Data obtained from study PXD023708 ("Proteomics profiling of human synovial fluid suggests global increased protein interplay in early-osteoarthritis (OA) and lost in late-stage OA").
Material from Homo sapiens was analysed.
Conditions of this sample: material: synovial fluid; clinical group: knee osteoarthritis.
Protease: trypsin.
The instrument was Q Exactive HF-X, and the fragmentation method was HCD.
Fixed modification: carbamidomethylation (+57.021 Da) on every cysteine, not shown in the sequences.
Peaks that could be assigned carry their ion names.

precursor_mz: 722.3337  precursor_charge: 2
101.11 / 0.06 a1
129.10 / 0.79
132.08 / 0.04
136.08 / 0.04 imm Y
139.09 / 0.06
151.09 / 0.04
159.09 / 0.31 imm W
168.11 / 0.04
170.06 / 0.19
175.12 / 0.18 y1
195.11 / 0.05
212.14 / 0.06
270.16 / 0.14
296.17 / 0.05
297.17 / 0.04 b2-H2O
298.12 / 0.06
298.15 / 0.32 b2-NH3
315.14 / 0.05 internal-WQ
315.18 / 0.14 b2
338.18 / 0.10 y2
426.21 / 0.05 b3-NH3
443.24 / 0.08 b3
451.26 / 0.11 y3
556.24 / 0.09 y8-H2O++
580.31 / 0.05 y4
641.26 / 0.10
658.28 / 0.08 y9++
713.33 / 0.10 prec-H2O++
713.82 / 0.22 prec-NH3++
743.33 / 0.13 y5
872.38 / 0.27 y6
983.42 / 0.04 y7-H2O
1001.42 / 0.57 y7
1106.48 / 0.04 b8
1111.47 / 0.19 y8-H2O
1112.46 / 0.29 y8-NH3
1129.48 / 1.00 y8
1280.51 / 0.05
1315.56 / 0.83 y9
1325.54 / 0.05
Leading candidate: KWQEEM(+31.99)ELYR
Conf.: 0.90
Formula: C63H94N16O21S
Monoisotopic mass: 1442.6500 Da
Precursor error: +2.0 ppm
Matched intensity: 76%
Taxon: Homo sapiens
Neutral mass: 1442.653 Da
Residues whose order the peaks leave open: none